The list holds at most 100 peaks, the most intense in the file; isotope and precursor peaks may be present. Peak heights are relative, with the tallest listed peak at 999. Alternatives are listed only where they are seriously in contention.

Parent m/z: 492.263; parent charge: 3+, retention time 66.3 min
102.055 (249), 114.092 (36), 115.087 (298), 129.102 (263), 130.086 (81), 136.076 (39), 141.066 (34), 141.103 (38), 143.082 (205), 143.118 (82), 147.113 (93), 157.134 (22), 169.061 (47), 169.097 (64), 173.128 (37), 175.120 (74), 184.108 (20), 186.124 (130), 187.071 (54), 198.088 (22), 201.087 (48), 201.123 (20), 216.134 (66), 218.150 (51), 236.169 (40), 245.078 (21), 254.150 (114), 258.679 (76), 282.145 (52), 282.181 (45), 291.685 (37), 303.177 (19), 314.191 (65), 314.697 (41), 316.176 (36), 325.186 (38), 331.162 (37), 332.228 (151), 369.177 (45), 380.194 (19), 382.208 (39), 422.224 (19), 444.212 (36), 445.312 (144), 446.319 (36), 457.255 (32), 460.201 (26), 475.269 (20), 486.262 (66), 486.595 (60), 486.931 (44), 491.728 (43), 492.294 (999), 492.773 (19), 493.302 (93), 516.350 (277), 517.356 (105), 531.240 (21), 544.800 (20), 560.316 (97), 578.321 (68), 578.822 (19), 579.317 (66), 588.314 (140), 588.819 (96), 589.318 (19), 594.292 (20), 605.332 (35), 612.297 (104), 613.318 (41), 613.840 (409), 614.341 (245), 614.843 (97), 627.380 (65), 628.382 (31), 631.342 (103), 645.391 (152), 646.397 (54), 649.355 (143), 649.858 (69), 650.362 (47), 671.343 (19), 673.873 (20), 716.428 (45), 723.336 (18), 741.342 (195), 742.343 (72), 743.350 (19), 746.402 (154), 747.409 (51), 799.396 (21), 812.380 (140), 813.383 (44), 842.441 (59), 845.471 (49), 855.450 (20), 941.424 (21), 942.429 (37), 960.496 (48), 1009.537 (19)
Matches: {"EGISKDEAEALK(+57.02)K": "75%"}
Interpreted peaks: 102.055 = a1+, 129.102 = y1-H2O+, 130.086 = y1-NH3+, 147.113 = y1+, 169.061 = b2-H2O+, 173.128 = internal IS-CO, 187.071 = b2+, 201.087 = internal EA, 201.123 = internal IS, 216.134 = internal SK, 245.078 = internal DE, 258.679 = y4++, 282.145 = b3-H2O+, 314.191 = y5-H2O++, 331.162 = internal SKD, 332.228 = y2+, 369.177 = b4-H2O+, 445.312 = y3+, 446.319 = y3+ 13C, 460.201 = internal SKDE, 486.262 = p-H2O+++, 486.595 = p-H2O+++ 13C, 486.931 = p-H2O+++ 13C2, 516.350 = y4+, 517.356 = y4+ 13C, 544.800 = y9++, 579.317 = y10-H2O++, 588.314 = y10++, 588.819 = y10++ 13C, 589.318 = y10++ 13C2, 612.297 = b6-H2O+, 627.380 = y5-H2O+, 628.382 = y5-H2O+ 13C, 645.391 = y5+, 646.397 = y5+ 13C, 716.428 = y6+, 741.342 = b7-H2O+, 742.343 = b7-H2O+ 13C, 743.350 = b7-H2O+ 13C2, 812.380 = b8-H2O+, 813.383 = b8-H2O+ 13C, 845.471 = y7+, 941.424 = b9-H2O+, 960.496 = y8+

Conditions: Recorded for this sample: organism: Synechococcus; treatment: cyanophage infection. Peptides were produced with trypsin as the protease. Data were collected with HCD fragmentation on Q Exactive.